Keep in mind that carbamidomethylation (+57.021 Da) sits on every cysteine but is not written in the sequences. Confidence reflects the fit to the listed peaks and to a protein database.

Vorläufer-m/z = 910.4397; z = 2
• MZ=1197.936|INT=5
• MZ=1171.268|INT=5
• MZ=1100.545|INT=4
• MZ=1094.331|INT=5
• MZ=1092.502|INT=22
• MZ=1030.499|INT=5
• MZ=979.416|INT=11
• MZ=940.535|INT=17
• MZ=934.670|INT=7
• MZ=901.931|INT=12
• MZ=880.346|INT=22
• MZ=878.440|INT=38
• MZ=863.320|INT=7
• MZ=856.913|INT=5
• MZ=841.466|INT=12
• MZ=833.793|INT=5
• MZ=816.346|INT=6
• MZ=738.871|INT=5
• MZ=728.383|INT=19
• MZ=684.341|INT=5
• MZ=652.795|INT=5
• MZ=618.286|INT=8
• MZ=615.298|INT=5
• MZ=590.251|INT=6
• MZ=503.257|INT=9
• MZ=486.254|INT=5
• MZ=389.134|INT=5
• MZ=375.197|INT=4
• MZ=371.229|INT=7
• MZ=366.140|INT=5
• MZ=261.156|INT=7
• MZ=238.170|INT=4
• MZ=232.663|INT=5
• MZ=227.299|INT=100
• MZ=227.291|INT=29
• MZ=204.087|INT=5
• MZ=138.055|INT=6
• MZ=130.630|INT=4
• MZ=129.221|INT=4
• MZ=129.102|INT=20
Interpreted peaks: 261.156 (y2 +NK); 375.197 (y3 +N); 503.257 (y4 +Q); 618.286 (y5 +D); 880.346 (y7 +M[+15.9949]D); 979.416 (y8 +V); 1092.502 (y9 +L); 371.229 (b3 +KLE); 486.254 (b4 +D); 615.298 (b5 +E); 728.383 (b6 +I); 841.466 (b7 +L); 940.535 (b8 +V); 129.102 (y1-H2O); 816.346 (y7-CH4SO); 863.320 (y7-NH3); 878.440 (precursor-CH4SO++); 901.931 (precursor-NH3++)
Putative peptide: KLEDEILVM[+15.9949]DDQNNK
Chance of being right: 0.99
Modifications: oxidation on M9
Matched intensity: 50%
Cleavages seen: 10 of 14
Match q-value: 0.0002
Neutral mass: 1818.865 Da
Order taken from the database: K1-E3, M9-D10, N14-K15

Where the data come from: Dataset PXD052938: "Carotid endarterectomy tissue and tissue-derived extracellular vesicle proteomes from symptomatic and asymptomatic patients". Biological source: Homo sapiens. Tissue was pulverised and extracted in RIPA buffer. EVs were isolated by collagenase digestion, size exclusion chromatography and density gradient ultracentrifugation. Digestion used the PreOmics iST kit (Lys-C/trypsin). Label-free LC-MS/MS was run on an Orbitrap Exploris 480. Enzymatic digestion was performed using trypsin. Acquired on Orbitrap Exploris 480 with HCD.